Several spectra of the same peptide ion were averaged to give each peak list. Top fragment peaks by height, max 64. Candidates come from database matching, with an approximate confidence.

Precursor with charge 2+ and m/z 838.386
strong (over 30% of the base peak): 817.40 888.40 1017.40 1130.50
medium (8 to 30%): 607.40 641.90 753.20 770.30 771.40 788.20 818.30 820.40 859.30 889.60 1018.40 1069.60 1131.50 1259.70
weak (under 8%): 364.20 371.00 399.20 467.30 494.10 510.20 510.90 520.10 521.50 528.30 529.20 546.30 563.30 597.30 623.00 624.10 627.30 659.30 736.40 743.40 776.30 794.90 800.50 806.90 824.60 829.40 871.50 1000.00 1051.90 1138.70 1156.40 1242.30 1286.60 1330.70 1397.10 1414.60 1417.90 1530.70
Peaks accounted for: 399.20 = b5-H2O+, 520.10 = y4+, 528.30 = b6-H2O+, 546.30 = b6+, 607.40 = y5+, 659.30 = b7+, 770.30 = b8-H2O+, 771.40 = b8-NH3+, 788.20 = b8+, 800.50 = y7-NH3+, 817.40 = y7+, 818.30 = y7+ M+1, 829.40 = parent-H2O++, 859.30 = b9+, 888.40 = y8+, 889.60 = y8+ M+1, 1017.40 = y9+, 1018.40 = y9+ M+1, 1069.60 = b11+, 1130.50 = y10+, 1131.50 = y10+ M+1, 1138.70 = b12-H2O+, 1156.40 = b12+, 1259.70 = y11+, 1330.70 = y12+, 1414.60 = b14+
Top hit: GSNSAELEAPISEEDK [0.99]
Modified residues: none
Calculated monoisotopic mass: 1674.7584 Da
Explained intensity: 80%
Bond coverage: 9 of 15
Residues the ladder does not order: G1-S4, P10-I11, D15-K16

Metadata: Sample: Schizosaccharomyces pombe. Fragmentation by CID. MS2 resolution: low (0.5 m/z tolerance).